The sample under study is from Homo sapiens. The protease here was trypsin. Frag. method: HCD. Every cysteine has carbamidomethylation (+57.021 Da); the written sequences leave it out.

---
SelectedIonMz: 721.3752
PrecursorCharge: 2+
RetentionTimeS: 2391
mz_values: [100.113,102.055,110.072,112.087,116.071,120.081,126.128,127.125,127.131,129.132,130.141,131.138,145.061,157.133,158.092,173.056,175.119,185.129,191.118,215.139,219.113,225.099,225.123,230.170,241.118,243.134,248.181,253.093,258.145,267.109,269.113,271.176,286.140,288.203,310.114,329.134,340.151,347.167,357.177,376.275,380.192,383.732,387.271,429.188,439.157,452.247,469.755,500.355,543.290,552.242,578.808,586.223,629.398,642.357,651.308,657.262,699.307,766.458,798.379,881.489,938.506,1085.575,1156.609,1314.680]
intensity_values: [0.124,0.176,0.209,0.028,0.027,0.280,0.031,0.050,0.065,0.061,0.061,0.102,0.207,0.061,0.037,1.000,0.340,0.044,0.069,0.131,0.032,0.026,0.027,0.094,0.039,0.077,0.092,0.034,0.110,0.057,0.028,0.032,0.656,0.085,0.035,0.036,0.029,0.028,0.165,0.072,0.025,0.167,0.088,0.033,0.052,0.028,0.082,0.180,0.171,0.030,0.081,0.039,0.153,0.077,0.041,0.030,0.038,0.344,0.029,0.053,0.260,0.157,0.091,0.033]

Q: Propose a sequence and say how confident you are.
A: (carb)-ELAFGDHELVIR
Conf.: very high
Not ruled out: none

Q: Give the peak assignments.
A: imm E 102.055 | imm H 110.072 | imm R-NH3 112.087 | imm F 120.081 | a1 145.061 | internal LA-CO 157.133 | y1-NH3 158.092 | b1 173.056 | y1 175.119 | internal LA 185.129 | internal AF-CO 191.118 | internal EL-CO 215.139 | internal AF 219.113 | internal DH-CO 225.099 | internal EL-H2O 225.123 | internal EL 243.134 | internal DH 253.093 | a2 258.145 | internal HE 267.109 | y2-NH3 271.176 | b2 286.140 | y2 288.203 | internal GDH 310.114 | b3 357.177 | internal HEL 380.192 | y6++ 383.732 | y3 387.271 | internal GDHE 439.157 | y8++ 469.755 | y4 500.355 | y9++ 543.290 | y10++ 578.808 | y5 629.398 | y6 766.458 | y7 881.489 | y8 938.506 | y9 1085.575 | y10 1156.609

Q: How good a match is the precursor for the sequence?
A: The theoretical value, m/z 721.3753, yields a relative error of -0.2 ppm.

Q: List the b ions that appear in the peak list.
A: b1, b2 and b3.